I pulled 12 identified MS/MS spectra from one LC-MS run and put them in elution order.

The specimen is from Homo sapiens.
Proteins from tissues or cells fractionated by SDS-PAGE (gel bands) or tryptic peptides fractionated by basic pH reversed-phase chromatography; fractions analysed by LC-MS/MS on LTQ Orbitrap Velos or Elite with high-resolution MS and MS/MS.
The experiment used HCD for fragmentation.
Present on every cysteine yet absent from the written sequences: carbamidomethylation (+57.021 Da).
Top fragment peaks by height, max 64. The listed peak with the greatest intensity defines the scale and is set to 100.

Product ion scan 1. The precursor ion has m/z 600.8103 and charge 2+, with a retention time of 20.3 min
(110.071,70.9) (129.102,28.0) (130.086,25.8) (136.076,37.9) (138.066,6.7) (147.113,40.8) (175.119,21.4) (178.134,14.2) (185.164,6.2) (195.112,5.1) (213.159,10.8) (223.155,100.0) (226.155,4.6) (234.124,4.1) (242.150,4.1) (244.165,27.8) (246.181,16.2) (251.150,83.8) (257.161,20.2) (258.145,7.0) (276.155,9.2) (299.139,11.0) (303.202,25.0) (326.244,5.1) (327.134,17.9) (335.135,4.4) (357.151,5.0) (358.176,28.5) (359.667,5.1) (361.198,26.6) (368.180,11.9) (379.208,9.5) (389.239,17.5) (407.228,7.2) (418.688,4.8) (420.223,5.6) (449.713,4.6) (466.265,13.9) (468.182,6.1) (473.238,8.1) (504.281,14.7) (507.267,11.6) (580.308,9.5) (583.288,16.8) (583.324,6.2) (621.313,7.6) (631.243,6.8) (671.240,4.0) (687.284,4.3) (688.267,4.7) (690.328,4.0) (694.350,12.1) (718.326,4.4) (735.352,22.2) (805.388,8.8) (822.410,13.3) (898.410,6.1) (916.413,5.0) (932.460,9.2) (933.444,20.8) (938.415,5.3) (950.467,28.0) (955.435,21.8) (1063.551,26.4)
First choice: HLQQNNYGVK
Probability: 99%
Mods: none; Chemical formula: C52H81N17O16; Precursor mass error: +1.1 ppm
Marked peaks: a2 223.155; b2 251.150; Imm-H 110.071; y1 147.113; Imm-Y 136.076; y8 950.467; y1-H2O 129.102; b3-H2O 361.198; y9 1063.551; y1-NH3 130.086; y3 303.202; b6 735.352; b8 955.435; y8-NH3 933.444; y2 246.181; y4 466.265; y7 822.410; y6 694.350; b6++ 368.180; b4 507.267; y5 580.308; b3 379.208; y7-NH3 805.388; b5 621.313; b7 898.410; b8-NH3 938.415; b6-NH3++ 359.667; internal QNN 357.151; b7++ 449.713; internal NYG 335.135; b6-NH3 718.326; internal LQ 242.150

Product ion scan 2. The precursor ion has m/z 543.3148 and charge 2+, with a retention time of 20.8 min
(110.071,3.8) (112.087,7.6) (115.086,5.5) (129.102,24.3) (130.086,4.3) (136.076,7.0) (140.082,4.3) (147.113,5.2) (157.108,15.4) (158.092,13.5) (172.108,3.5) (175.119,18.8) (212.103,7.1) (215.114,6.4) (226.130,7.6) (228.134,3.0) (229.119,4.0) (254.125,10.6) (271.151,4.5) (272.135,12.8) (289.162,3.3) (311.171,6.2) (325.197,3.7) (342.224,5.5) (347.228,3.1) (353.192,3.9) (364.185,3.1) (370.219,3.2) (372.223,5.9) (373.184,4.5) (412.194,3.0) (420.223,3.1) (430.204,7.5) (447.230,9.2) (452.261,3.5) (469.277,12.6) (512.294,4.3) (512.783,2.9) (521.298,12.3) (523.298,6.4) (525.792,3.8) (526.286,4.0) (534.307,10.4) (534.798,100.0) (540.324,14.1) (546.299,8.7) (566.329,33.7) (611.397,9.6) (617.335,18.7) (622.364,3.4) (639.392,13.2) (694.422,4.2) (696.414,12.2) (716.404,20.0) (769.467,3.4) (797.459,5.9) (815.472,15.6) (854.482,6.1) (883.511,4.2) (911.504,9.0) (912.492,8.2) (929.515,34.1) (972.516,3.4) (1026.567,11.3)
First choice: RNVVAVGTGGR
Probability: 99%
Mods: none; Chemical formula: C44H80N18O14; Precursor mass error: +4.5 ppm
Marked peaks: precursor-NH3++ 534.798; y10 929.515; y8 716.404; y1 175.119; y7 617.335; y9 815.472; y1-H2O 157.108; b5 540.324; y1-NH3 158.092; b6 639.392; y3-NH3 272.135; b7 696.414; b2-NH3 254.125; precursor-H2O++ 534.307; a6 611.397; y5 447.230; b10 911.504; y6 546.299; y10-NH3 912.492; Imm-R-NH3 112.087; y5-NH3 430.204; y2-NH3 215.114; b5-NH3 523.298; b9 854.482; b8 797.459; a3 342.224; y4-NH3 373.184; b2 271.151; a10 883.511; b3-NH3 353.192; b4-NH3 452.261; b6-NH3 622.364; a8 769.467; y3 289.162; b3 370.219; internal AVG 228.134

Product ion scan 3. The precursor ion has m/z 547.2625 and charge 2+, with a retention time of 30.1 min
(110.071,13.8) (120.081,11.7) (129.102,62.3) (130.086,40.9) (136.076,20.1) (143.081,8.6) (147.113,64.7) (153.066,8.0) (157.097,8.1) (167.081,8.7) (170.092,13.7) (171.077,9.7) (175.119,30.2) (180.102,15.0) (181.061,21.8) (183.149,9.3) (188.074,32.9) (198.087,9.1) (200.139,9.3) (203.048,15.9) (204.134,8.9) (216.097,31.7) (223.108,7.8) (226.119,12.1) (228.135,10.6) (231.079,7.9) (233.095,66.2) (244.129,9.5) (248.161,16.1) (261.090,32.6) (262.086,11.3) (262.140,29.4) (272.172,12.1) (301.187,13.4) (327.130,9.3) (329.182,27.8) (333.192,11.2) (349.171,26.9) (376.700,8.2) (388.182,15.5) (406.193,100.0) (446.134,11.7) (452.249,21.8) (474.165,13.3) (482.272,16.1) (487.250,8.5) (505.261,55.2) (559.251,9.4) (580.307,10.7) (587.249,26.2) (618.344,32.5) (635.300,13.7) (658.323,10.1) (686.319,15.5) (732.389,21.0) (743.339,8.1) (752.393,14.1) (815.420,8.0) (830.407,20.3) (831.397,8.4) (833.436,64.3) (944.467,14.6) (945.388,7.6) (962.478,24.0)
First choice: METNLVGSDK
Probability: 99%
Mods: none; Chemical formula: C44H76N12O18S; Precursor mass error: -1.5 ppm
Marked peaks: y4 406.193; a2 233.095; y1 147.113; y8 833.436; y1-H2O 129.102; y5 505.261; y1-NH3 130.086; b2 261.090; y6 618.344; internal TN 216.097; y2 262.140; internal TNL 329.182; y3 349.171; y9 962.478; y7 732.389; y4-H2O 388.182; y9-H2O 944.467; internal NL 228.135; y2-H2O 244.129; internal NL-CO 200.139; internal TN-H2O 198.087; y5-H2O 487.250; internal VG 157.097; y8-H2O 815.420

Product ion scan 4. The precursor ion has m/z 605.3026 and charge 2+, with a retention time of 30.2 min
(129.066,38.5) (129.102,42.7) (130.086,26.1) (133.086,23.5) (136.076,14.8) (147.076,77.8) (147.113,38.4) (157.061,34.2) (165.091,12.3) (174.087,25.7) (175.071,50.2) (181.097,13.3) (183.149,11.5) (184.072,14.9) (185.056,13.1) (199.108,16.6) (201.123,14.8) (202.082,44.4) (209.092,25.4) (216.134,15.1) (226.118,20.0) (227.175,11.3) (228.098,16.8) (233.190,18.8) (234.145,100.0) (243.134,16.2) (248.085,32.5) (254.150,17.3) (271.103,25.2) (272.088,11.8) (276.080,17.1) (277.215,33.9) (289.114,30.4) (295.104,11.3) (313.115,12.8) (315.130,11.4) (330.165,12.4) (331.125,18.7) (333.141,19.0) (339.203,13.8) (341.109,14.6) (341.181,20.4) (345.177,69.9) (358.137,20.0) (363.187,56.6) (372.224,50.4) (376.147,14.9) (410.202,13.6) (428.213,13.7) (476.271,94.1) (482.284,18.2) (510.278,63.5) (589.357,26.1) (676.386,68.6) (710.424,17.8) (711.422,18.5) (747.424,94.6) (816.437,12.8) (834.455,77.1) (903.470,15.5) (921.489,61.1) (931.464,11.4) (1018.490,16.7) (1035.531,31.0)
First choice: SSNSSASILESK
Probability: 99%
Mods: none; Chemical formula: C48H84N14O22; Precursor mass error: +1.8 ppm
Marked peaks: y2 234.145; y7 747.424; y4 476.271; a2 147.076; y8 834.455; y3-H2O 345.177; y6 676.386; y9 921.489; y3 363.187; b2 175.071; internal SN 202.082; y1-H2O 129.102; y1 147.113; b2-H2O 157.061; y10 1035.531; b3 289.114; y1-NH3 130.086; y5 589.357; internal SN-CO 174.087; b3-H2O 271.103; b4-H2O 358.137; internal SSAS 333.141; internal LE 243.134; y9-H2O 903.470; y2-H2O 216.134; internal SN-H2O 184.072; b4 376.147; internal SI 201.123; internal LES 330.165; b3-NH3 272.088; internal IL 227.175

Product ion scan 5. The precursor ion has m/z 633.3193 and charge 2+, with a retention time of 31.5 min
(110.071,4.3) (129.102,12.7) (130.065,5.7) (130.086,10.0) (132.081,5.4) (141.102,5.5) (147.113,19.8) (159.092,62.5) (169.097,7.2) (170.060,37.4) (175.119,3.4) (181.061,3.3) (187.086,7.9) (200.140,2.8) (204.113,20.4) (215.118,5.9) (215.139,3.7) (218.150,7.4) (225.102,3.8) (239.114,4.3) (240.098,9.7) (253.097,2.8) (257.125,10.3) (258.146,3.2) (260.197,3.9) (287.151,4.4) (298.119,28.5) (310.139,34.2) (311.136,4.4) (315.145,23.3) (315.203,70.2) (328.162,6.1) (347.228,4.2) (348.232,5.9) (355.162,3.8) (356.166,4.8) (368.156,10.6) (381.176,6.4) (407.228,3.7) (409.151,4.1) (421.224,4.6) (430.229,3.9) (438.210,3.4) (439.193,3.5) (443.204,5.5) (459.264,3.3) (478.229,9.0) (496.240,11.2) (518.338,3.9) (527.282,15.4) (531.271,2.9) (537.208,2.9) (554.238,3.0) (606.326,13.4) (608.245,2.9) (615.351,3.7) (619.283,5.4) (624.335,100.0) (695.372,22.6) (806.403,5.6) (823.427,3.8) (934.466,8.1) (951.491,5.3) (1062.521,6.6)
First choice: WQQQAPPDPAK
Probability: 99%
Mods: none; Chemical formula: C57H84N16O17; Precursor mass error: +3.2 ppm
Marked peaks: y6 624.335; y3 315.203; Imm-W 159.092; internal PPD 310.139; b2-NH3 298.119; b2 315.145; y7 695.372; y1 147.113; y5 527.282; y6-H2O 606.326; y1-H2O 129.102; internal QQ 257.125; y1-NH3 130.086; internal PPDPA 478.229; y9-NH3 934.466; y2 218.150; internal AP 169.097; y10-NH3 1062.521; internal APPD 381.176; internal QQA 328.162; y8-NH3 806.403; internal AP-CO 141.102; b3 443.204; y9 951.491; a2 287.151; y4 430.229; y8 823.427; b4-NH3 554.238; y10-H2O++ 531.271; y2-H2O 200.140

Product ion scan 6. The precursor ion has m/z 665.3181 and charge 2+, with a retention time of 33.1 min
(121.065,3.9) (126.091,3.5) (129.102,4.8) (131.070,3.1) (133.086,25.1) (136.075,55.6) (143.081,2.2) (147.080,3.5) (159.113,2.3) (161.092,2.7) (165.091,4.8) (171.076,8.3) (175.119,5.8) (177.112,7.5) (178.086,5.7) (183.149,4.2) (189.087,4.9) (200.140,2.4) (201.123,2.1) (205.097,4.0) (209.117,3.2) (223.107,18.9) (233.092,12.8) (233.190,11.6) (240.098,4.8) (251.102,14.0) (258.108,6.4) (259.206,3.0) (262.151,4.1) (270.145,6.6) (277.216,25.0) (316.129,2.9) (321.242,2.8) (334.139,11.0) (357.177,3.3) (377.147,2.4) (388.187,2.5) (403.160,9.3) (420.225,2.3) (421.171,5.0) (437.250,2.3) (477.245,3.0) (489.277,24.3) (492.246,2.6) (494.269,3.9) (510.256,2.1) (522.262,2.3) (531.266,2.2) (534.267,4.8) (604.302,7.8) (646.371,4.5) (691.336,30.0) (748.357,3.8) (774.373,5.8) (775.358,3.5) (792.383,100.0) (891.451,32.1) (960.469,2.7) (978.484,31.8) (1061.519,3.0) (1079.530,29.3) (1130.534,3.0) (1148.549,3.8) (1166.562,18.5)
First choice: YSTSVTSDNLSR
Probability: 99%
Mods: none; Chemical formula: C54H88N16O23; Precursor mass error: +0.6 ppm
Marked peaks: y7 792.383; Imm-Y 136.075; y8 891.451; y9 978.484; y6 691.336; y10 1079.530; y4 489.277; a2 223.107; y11 1166.562; b2 251.102; b2-H2O 233.092; b3-H2O 334.139; internal ST-H2O 171.076; y5 604.302; y1 175.119; y7-H2O 774.373; b4-H2O 421.171; internal ST 189.087; y2 262.151; y11-H2O 1148.549; y7-NH3 775.358; y10-H2O 1061.519; internal ST-CO 161.092; y9-H2O 960.469; y10-H2O++ 531.266; internal VT 201.123

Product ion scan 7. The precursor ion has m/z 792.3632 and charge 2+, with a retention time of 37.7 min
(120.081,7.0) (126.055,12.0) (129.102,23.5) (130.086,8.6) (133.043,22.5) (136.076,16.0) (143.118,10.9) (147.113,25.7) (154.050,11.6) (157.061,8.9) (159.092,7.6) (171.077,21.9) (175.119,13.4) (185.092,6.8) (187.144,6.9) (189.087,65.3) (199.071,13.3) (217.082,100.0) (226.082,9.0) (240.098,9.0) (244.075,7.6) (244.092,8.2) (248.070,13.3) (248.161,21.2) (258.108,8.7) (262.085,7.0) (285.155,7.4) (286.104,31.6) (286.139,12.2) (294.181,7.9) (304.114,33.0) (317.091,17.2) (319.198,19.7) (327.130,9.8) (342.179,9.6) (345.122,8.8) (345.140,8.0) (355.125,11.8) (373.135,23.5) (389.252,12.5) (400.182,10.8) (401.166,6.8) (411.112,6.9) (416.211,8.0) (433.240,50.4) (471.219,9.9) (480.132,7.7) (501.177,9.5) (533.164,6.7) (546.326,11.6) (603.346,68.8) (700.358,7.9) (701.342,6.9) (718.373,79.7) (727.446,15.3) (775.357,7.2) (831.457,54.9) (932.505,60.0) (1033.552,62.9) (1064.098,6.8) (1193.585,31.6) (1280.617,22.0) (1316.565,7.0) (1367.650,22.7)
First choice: SESSCTTIDGLNATK
Probability: 99%
Mods: only the fixed ones; Chemical formula: C62H106N18O28S; Precursor mass error: -1.7 ppm
Marked peaks: b2 217.082; y7 718.373; y6 603.346; a2 189.087; y10 1033.552; y9 932.505; y8 831.457; y4 433.240; b3 304.114; y11 1193.585; b3-H2O 286.104; y1 147.113; b4-H2O 373.135; y1-H2O 129.102; y13 1367.650; Imm-C(cam) 133.043; y12 1280.617; y2 248.161; y3 319.198; b2-H2O 199.071; internal SC 248.070; internal IDG 286.139; y5 546.326; internal DGLN 400.182; y1-NH3 130.086; y4-NH3 416.211; y7-H2O 700.358; internal CT-H2O 244.075; internal GLN 285.155; internal CT 262.085; y7-NH3 701.342; b5-H2O 533.164

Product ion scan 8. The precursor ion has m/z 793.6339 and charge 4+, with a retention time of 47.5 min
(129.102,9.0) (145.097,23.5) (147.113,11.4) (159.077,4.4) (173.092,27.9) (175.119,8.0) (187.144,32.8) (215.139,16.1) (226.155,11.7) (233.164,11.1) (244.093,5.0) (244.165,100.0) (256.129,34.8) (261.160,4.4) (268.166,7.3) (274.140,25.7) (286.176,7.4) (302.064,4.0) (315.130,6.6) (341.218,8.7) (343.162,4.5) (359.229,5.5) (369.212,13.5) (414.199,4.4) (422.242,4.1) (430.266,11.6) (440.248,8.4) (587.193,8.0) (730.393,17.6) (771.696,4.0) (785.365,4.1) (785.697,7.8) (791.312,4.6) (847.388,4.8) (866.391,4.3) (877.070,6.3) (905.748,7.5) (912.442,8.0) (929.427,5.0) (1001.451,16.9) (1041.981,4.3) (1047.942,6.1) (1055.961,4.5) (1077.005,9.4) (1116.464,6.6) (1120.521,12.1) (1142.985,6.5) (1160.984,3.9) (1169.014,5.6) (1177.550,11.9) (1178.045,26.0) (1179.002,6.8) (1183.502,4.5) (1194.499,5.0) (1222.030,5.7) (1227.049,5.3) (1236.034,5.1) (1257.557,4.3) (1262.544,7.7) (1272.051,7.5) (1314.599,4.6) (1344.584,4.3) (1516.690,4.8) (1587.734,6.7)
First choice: TATLASSSVNSAEEHVASTNEGREPTDSVPK
Probability: 90%
Mods: none; Chemical formula: C129H211N39O54; Precursor mass error: +3.2 ppm
Marked peaks: y2 244.165; b3-H2O 256.129; internal TL-CO 187.144; b2 173.092; y22++ iso1 1178.045; b3 274.140; a2 145.097; internal TL 215.139; b4-H2O 369.212; y21++ 1120.521; y22++ 1177.550; y2-H2O 226.155; y4 430.266; y1 147.113; y20++ 1077.005; y1-H2O 129.102; b5-H2O 440.248; y17++ 912.442; y22+++ iso1 785.697; internal ATL 286.176; internal ATL-H2O 268.166; internal NE 244.093; y24+++ 847.388; internal AS 159.077; y22+++ 785.365

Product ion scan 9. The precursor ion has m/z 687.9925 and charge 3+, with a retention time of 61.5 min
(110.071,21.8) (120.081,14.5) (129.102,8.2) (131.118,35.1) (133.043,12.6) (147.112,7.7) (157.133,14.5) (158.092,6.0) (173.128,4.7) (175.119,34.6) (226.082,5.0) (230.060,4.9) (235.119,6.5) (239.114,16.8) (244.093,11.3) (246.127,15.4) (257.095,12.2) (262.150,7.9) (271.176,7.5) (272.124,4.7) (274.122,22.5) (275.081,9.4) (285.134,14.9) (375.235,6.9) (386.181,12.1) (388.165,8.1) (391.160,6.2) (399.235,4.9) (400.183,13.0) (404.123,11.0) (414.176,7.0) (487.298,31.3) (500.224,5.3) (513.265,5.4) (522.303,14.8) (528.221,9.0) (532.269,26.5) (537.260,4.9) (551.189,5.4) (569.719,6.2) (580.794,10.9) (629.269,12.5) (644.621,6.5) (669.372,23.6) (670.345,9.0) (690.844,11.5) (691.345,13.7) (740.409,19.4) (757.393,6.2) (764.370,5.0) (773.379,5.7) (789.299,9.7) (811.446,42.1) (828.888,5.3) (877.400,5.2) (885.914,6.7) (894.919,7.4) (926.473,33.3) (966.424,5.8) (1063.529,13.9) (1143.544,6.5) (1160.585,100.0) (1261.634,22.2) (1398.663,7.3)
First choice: LCNEFHTPHDAAFFLSR
Probability: 99%
Mods: only the fixed ones; Chemical formula: C93H132N26O26S; Precursor mass error: +1.4 ppm
Marked peaks: y10 1160.585; y7 811.446; y1 175.119; y8 926.473; y9++ 532.269; y5 669.372; b2 274.122; y11 1261.634; Imm-H 110.071; y6 740.409; internal HT 239.114; a2 246.127; internal FH 285.134; y4 522.303; Imm-F 120.081; y9 1063.529; y12-H2O++ iso1 691.345; Imm-C(cam) 133.043; internal FHT 386.181; y12-H2O++ 690.844; internal NE 244.093; internal CNE 404.123; y10++ 580.794; internal CN 275.081; internal NEFH 528.221; b3 388.165; y2 262.150; y15++ 894.919; internal EFH 414.176; y3 375.235; y15-H2O++ 885.914; internal PH 235.119; internal NEF 391.160; y1-NH3 158.092; y16-NH3++ 966.424; y13++ 773.379; internal CNEF 551.189; b8++ 500.224; internal NE-H2O 226.082

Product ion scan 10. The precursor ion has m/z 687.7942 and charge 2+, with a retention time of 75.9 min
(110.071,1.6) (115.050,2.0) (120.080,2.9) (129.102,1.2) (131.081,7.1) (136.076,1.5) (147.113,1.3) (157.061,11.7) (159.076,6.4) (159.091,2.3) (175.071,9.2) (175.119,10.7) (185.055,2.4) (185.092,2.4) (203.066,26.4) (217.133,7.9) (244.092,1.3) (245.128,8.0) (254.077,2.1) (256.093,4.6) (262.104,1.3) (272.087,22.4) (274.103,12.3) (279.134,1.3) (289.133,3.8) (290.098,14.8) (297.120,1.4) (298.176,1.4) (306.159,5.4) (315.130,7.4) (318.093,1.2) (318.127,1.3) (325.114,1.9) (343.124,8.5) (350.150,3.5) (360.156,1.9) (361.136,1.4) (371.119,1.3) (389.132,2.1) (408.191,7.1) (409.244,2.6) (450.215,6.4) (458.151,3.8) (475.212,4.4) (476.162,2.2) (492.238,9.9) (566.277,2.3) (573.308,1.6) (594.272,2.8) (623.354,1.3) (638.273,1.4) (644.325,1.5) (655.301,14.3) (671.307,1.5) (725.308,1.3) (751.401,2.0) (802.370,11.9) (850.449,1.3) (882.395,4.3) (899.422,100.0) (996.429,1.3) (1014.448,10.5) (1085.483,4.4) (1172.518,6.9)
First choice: SDSADPFYWMR
Probability: 99%
Mods: none; Chemical formula: C62H83N15O19S; Precursor mass error: +2.0 ppm
Marked peaks: y6 899.422; b2 203.066; b3-H2O 272.087; b3 290.098; y4 655.301; internal DSA 274.103; y5 802.370; y1 175.119; y7 1014.448; y3 492.238; a2 175.071; b4-H2O 343.124; internal PF 245.128; internal PF-CO 217.133; internal PFY 408.191; internal SA-CO 131.081; y9 1172.518; internal SA 159.076; y6++ 450.215; y2 306.159; internal DSA-H2O 256.093; y3-NH3 475.212; y8 1085.483; y6-NH3 882.395; b5-H2O 458.151; y2-NH3 289.133; internal YW 350.150; Imm-F 120.080; internal PFYW 594.272; b2-H2O 185.055; Imm-W 159.091; b5 476.162; internal DSAD 389.132; internal DPF 360.156; Imm-Y 136.076; y4-NH3 638.273; b4 361.136; internal PFYWM 725.308; a3 262.104; internal WM 318.127

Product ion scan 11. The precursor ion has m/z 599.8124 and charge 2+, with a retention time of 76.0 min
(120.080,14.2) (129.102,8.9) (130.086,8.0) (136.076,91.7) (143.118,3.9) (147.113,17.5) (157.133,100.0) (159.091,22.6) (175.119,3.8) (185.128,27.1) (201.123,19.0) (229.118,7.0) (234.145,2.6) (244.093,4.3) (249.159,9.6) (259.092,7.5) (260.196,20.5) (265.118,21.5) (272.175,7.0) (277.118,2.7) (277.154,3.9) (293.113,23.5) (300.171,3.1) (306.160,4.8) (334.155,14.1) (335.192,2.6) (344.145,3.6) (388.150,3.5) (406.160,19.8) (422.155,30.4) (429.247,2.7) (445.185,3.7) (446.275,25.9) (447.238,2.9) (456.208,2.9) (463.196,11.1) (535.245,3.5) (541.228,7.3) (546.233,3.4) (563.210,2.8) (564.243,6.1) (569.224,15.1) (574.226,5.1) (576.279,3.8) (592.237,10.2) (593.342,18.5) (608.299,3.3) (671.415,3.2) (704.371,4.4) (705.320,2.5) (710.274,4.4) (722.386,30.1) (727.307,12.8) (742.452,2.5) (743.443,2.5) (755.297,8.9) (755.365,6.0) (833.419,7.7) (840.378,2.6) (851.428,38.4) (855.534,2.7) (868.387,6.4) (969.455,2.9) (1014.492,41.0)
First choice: ALYEEFWIK
Probability: 99%
Mods: none; Chemical formula: C60H83N11O15; Precursor mass error: +2.7 ppm
Marked peaks: a2 157.133; Imm-Y 136.076; y7 1014.492; y6 851.428; internal YEE 422.155; y5 722.386; b2 185.128; y3 446.275; internal YE 293.113; Imm-W 159.091; internal YE-CO 265.118; y2 260.196; internal EEF 406.160; y4 593.342; y1 147.113; internal YEEF 569.224; Imm-F 120.080; internal FW 334.155; internal EFW 463.196; internal EEFW 592.237; internal LY-CO 249.159; y1-H2O 129.102; y1-NH3 130.086; y6-H2O 833.419; internal EE 259.092; internal WI-CO 272.175; internal FW-CO 306.160; y5-H2O 704.371; internal LY 277.154; internal EFWI 576.279; internal EFW-H2O 445.185; internal EEF-H2O 388.150; internal WI 300.171; internal FWI 447.238; internal EF 277.118; y3-NH3 429.247

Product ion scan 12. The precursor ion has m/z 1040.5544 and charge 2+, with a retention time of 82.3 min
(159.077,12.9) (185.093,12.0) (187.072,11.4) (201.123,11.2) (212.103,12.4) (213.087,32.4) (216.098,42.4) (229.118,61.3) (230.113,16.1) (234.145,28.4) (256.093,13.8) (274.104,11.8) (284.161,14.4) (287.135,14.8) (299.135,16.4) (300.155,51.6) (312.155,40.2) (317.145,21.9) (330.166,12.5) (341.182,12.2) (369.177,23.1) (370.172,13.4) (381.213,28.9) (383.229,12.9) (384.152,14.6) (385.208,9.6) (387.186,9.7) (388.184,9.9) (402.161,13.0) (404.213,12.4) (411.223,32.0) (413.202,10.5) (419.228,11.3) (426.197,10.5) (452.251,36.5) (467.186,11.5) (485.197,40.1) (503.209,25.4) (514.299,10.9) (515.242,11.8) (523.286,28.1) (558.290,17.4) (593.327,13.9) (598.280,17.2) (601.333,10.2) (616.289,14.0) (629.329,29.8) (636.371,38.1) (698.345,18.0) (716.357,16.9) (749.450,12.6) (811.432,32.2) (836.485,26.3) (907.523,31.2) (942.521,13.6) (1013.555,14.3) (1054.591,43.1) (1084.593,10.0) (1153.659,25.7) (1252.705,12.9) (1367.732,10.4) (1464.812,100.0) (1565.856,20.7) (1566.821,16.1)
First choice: IDASQTPDVVFASILAAFSK
Probability: 99%
Mods: none; Chemical formula: C95H150N22O30; Precursor mass error: +2.6 ppm
Marked peaks: y14 1464.812; b2 229.118; b3 300.155; y10 1054.591; internal SQ 216.098; internal PDV 312.155; y6 636.371; y4 452.251; internal PD 213.087; internal PDVV 411.223; y9 907.523; internal PDVVFA 629.329; y3 381.213; y2 234.145; y5 523.286; y8 836.485; y11 1153.659; b4-H2O 369.177; internal SQT 317.145; y15 1565.856; internal PDVVF 558.290; b6-H2O 598.280; internal SQT-H2O 299.135; internal QT 230.113; internal ASQ 287.135; b6 616.289; internal DAS-H2O 256.093; internal DASQ 402.161; internal AS 159.077; y7 749.450; internal QT-H2O 212.103; internal PD-CO 185.093; b5 515.242; internal DAS 274.104; internal DA 187.072; internal FASI 419.228; a2 201.123; internal TPDV 413.202; internal ASQT 388.184; b4 387.186